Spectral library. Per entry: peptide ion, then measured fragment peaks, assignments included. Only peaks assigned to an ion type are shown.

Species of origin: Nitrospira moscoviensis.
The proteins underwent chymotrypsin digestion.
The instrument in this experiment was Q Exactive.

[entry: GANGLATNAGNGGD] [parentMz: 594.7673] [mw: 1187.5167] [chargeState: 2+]
n,peak_mz,relative abundance [%],Annotation
1,86.097,98,Imm-L/I
2,87.056,51,Imm-N
3,88.040,15,Imm-D
4,101.072,59,a2
5,116.034,9,y1-H2O
6,129.066,34,b2
7,134.045,100,y1
8,173.056,10,y2-H2O
9,191.067,37,y2
10,225.099,16,b3-H2O
11,229.094,13,GNG internal
12,242.151,12,GLA internal
13,243.110,28,b3
14,248.088,23,y3
15,285.156,18,NGL internal
16,287.135,13,ATN internal
17,300.131,38,b4
18,358.174,13,ATNA internal
19,385.222,18,a5
20,396.191,20,b5-NH3
21,401.141,16,y5-H2O
22,413.217,11,b5
23,473.164,10,y6-NH3
24,490.191,10,y6
END
Conf.: 99%

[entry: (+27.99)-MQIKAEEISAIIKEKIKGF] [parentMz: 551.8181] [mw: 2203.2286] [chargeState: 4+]
n,peak_mz,relative abundance [%],Annotation
1,157.134,19,AI-CO internal
2,159.077,20,SA internal
3,160.043,57,b1
4,166.087,19,y1
5,173.092,9,AE-CO internal
6,185.129,13,AI internal
7,201.087,19,AE internal
8,223.108,24,y2
9,242.187,48,IK internal
10,254.150,13,ISA-H2O internal
11,260.107,16,a2
12,270.091,30,b2-H2O
13,272.161,60,ISA internal
14,288.102,100,b2
15,330.130,21,AEE internal
16,351.203,67,y3
17,371.229,25,IKE internal
18,385.245,13,ISAI internal
19,386.241,14,KEK internal
20,401.185,30,b3
21,425.263,23,y7 2+
22,458.225,35,KAEE internal
23,464.293,12,y4
24,481.806,26,y8 2+
25,499.326,46,IKEK internal
26,538.350,29,y9 2+
27,573.867,24,y10 2+
28,582.312,10,b5-H2O
29,592.386,20,y5
30,600.315,21,b5
31,617.383,58,y11 2+
32,673.928,10,y12 2+
33,721.427,39,y6
34,729.356,25,b6
35,738.447,10,y13 2+
36,849.521,70,y7
37,858.402,41,b7
38,962.610,35,y8
39,1075.688,10,y9
END
Conf.: 85%

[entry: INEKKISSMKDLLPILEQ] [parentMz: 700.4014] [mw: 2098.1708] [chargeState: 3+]
n,peak_mz,relative abundance [%],Annotation
1,147.077,100,y1
2,200.140,12,a2
3,228.135,27,b2
4,258.109,89,y2-H2O
5,276.117,15,y2
6,324.228,17,LLP internal
7,357.175,16,b3
8,453.273,11,PILE internal
9,599.341,15,y5
10,637.847,9,b11 2+
11,685.391,10,b12-H2O 2+
12,694.386,13,b12 2+
13,726.454,14,b6
14,750.927,24,b13 2+
15,799.450,15,b14 2+
16,855.995,9,b15 2+
17,1387.764,9,b12
18,1500.838,11,b13
END
Conf.: 99%